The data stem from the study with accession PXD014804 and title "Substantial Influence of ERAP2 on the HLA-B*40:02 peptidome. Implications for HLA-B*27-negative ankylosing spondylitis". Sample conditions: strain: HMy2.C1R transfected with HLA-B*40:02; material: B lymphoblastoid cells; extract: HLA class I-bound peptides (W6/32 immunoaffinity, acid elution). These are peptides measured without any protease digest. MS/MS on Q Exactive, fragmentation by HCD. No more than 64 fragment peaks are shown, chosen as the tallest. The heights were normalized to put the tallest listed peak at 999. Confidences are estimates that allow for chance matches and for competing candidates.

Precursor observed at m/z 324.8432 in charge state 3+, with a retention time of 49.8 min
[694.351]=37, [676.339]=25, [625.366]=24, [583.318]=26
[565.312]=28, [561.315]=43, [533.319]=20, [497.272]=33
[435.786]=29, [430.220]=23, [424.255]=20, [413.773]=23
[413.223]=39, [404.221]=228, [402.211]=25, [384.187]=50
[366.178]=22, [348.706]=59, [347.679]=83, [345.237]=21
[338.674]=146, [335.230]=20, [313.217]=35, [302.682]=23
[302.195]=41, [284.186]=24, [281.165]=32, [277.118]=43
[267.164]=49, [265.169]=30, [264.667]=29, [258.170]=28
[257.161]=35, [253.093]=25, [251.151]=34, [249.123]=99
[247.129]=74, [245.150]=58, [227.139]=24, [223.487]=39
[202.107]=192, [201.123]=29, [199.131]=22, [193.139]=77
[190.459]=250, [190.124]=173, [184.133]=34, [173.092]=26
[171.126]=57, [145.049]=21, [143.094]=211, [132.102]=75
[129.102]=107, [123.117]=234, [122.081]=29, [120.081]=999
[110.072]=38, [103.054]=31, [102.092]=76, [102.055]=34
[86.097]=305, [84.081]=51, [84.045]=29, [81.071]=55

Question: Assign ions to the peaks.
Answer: 84.045 is Imm-E-H2O, 84.081 is Imm-K-NH3, 86.097 is Imm-L/I, 102.055 is Imm-E, 110.072 is Imm-H, 120.081 is Imm-F, 132.102 is y(1), 247.129 is y(2), 249.123 is a(2), 251.151 is int(IH), 253.093 is int(HD), 277.118 is b(2), 348.706 is y(6)++, 366.178 is y(3)-H2O, 384.187 is y(3), 404.221 is y(7)-H2O++, 413.223 is y(7)++, 497.272 is y(4), 625.366 is y(5)

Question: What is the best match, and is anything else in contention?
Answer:
#1 FEAKIHDL [0.99]

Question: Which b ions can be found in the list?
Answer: b2.

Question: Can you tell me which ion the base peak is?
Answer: m/z 120.081 is due to Imm-F, that is, the immonium ion of phenylalanine.